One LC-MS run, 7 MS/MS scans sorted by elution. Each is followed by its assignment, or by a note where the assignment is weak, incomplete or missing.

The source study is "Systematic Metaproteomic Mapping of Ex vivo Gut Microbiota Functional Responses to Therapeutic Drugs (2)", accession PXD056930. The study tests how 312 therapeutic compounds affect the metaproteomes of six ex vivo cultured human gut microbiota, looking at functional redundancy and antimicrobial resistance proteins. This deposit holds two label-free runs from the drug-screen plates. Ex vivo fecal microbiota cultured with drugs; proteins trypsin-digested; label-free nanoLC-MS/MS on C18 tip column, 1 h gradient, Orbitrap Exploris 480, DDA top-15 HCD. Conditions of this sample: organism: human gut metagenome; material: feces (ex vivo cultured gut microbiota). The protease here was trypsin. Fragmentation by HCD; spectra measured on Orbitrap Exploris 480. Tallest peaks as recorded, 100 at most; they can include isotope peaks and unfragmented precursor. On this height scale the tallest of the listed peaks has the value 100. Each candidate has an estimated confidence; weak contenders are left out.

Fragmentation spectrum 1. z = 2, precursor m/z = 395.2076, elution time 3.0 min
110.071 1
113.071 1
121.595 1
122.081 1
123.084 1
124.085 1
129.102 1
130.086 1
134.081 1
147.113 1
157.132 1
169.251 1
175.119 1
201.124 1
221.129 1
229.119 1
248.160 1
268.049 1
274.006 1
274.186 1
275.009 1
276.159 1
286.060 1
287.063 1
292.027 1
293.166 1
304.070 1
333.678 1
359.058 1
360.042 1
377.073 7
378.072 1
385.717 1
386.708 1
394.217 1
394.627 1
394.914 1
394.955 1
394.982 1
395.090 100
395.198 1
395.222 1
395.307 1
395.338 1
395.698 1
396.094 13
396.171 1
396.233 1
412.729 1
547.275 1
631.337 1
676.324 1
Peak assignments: none made
Peptide: unassigned

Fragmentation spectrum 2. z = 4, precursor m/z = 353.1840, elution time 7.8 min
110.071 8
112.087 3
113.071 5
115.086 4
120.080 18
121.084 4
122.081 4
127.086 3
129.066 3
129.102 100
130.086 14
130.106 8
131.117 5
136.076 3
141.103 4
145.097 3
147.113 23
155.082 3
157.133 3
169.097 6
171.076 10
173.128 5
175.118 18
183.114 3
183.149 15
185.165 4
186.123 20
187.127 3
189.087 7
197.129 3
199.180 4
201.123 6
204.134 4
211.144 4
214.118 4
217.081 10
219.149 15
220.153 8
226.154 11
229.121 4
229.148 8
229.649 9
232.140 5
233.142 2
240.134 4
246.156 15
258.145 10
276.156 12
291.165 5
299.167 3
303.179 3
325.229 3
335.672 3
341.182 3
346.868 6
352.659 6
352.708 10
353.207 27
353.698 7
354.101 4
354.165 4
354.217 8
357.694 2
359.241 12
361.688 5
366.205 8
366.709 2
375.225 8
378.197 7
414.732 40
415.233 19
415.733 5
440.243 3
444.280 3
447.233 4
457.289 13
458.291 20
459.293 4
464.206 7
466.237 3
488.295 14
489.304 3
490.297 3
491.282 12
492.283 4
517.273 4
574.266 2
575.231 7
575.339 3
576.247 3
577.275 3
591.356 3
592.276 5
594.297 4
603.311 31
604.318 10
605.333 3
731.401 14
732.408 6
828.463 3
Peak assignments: none made
Peptide: no reliable match

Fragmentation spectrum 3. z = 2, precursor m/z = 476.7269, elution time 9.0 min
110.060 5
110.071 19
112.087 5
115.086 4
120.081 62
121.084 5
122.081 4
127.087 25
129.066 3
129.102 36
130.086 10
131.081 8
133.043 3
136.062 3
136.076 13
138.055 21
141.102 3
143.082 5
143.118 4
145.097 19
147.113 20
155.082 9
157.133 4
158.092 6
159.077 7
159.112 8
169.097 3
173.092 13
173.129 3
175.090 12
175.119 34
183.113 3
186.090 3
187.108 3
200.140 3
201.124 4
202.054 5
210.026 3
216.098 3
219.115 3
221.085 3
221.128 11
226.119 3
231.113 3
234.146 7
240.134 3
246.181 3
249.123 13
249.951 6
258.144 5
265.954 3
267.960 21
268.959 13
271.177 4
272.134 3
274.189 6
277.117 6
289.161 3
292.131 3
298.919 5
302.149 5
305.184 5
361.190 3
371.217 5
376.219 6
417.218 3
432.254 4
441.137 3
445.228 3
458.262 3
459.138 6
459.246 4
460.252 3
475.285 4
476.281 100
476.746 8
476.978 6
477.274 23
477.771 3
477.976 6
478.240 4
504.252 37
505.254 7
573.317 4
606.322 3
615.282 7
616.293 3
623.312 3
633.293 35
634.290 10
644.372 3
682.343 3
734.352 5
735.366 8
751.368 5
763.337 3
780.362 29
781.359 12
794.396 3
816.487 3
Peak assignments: none made
Peptide: unknown

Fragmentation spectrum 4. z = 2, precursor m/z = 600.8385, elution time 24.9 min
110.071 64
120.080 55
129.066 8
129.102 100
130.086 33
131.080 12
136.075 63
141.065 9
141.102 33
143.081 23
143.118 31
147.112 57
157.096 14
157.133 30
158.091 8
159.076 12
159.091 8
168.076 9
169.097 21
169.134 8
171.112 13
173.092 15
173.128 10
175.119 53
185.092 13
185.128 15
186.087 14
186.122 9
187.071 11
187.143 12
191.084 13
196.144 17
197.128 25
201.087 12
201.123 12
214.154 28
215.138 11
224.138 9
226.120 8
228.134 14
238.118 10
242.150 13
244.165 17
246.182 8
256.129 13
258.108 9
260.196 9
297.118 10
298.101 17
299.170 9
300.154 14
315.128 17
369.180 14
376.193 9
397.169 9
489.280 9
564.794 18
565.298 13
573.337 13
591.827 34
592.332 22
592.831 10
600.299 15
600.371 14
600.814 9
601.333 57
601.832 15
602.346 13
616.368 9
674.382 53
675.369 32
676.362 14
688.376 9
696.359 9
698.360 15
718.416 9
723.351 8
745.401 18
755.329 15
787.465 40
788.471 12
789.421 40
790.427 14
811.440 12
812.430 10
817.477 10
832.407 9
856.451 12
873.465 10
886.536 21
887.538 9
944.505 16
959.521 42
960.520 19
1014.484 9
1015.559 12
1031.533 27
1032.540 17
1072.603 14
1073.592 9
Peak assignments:
y1 +R: 175.119
y5: 573.337
y6 +T: 674.382
y7 +I: 787.465
y8 +V: 886.536
y10 +GE: 1072.603
b2 +QG: 186.087
b3 +E: 315.128
b2-H2O: 168.076
b3-H2O: 297.118
b3-NH3: 298.101
b4-NH3: 397.169
a2: 158.091
parent-H2O++: 591.827
parent-H2O++ isotope: 592.332
parent-H2O++ 2nd isotope: 592.831
y7 isotope: 788.471
y8 isotope: 887.538
Peptide: QGEVITAEVVR
Assignment confidence: 0.90
Error: +9.5 ppm
Matched intensity: 19%
Order not fixed by the main ion series: A7-V10

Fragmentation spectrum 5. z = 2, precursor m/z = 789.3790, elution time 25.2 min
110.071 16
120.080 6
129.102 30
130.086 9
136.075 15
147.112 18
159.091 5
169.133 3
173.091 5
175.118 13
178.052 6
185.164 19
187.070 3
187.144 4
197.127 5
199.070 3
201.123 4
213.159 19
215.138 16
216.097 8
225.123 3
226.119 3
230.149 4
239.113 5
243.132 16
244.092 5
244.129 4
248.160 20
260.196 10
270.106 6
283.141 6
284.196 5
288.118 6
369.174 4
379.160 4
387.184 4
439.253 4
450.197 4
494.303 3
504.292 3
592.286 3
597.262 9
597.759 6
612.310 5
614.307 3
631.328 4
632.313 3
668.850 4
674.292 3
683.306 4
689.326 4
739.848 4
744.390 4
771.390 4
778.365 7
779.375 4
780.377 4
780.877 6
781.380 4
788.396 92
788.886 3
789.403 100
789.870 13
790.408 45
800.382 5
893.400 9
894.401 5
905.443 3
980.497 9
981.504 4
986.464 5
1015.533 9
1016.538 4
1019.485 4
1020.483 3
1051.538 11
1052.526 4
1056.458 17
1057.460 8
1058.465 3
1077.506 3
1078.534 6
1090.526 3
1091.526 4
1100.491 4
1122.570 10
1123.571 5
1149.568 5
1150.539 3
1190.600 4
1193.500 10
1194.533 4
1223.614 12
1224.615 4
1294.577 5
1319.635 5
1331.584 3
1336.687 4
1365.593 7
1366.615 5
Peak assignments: none made
Peptide: unknown

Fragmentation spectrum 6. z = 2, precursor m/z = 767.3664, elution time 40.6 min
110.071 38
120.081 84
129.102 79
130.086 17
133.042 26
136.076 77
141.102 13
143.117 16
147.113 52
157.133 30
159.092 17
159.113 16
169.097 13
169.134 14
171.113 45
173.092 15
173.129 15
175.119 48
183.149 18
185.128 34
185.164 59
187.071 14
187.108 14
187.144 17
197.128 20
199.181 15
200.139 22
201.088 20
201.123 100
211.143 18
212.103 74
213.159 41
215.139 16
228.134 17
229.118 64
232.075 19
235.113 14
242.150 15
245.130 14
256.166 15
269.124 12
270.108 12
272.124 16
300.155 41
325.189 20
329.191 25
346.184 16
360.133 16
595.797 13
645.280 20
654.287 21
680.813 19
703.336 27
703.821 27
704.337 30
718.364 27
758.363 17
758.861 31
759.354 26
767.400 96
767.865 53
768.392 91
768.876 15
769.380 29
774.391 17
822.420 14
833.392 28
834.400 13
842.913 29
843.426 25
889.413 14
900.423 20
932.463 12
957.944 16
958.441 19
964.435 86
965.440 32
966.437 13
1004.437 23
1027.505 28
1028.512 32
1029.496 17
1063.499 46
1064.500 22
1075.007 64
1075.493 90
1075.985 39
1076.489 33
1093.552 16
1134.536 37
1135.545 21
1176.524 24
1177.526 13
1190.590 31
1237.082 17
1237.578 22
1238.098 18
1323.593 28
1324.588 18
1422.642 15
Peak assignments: none made
Peptide: not identified

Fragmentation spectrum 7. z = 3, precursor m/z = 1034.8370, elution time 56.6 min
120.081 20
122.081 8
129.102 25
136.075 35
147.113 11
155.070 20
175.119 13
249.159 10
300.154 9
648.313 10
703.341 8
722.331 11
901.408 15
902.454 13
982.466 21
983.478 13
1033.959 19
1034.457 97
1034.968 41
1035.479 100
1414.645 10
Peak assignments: none made
Peptide: no confident match